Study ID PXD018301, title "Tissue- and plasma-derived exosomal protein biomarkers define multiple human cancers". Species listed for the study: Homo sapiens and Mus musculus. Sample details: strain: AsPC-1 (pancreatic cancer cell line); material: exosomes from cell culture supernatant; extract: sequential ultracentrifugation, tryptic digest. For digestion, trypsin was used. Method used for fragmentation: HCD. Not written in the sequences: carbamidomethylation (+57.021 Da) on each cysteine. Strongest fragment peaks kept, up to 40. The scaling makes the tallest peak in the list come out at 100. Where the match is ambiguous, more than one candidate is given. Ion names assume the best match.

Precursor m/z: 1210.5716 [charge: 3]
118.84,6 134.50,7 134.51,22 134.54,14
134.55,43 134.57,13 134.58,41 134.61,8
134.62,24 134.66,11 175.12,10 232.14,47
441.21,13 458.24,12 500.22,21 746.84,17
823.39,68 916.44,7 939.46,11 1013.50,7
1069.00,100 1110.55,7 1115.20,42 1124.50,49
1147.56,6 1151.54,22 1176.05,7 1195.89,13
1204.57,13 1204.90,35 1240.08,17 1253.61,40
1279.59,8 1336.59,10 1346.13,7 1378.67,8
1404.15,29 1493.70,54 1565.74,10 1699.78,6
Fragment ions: y1+ 175.12 | y2+ 232.14 | y4+ 458.24 | y7+ 823.39 | y9+ 1124.50 | y11+ 1336.59 | y12++ 746.84 | y15++ 916.44 | y18++ 1069.00 | y20++ 1176.05 | y23++ 1346.13 | y27++ 1565.74 | y29+++ 1115.20 | b5+ 500.22 | b9+ 939.46 | b12+ 1279.59 | b13+ 1378.67 | b14+ 1493.70 | b21++ 1147.56 | b23++ 1253.61 | b25++ 1404.15 | b30++ 1699.78 | y4-NH3+ 441.21 | parent-H2O+++ 1204.57 | parent-NH3+++ 1204.90
Plausible peptides:
1. GNDGRPTQLPNEVN[Deamidated]SAFPLERPDWDYTTPEGR, 0.85
Elemental formula: C157H233N45O55 | Error: +3.1 ppm | Matched intensity: 71% | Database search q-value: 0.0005 | Measured neutral mass: 3628.693 Da | Order not fixed by the main ion series: G1-D3, G4-R5, P6-L9, P10-E12, S15-F17, P18-E20, P22-D23, W24-D25, Y26-T28, P29-E30